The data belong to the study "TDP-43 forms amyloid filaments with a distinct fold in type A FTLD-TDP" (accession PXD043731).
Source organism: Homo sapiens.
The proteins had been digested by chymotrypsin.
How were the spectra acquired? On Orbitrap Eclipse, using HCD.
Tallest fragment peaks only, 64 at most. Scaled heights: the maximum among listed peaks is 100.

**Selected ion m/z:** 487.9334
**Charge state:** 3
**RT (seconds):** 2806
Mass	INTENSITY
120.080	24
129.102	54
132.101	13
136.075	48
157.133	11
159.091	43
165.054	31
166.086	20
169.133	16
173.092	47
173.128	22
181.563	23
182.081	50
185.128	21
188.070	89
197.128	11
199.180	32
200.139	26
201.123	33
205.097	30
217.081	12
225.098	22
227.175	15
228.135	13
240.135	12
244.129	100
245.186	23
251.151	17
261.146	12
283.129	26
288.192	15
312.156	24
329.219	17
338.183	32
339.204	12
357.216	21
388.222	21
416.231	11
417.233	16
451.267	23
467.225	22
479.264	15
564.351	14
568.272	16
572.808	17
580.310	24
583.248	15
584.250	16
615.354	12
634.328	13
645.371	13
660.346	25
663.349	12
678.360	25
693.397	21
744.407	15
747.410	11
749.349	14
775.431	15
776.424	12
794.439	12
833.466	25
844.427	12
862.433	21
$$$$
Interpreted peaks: y1 +W 205.097, b7 833.466, b7^2+ 417.233, b10^2+ +PVD 572.808, imm(Y) 136.075, imm(W) 159.091
Candidate sequences:
  RKEAYGKPVDIW (fairly high)
Modifications: none; Matched intensity: 12%
Probable second peptide in the scan: ILSHLETY, 2+, precursor 488.26. Ions: y1 182.081, b2 227.175, y2 283.129, b4 451.267, b5 564.351, b6 693.397, y6 749.349, b7 794.439, y7 862.433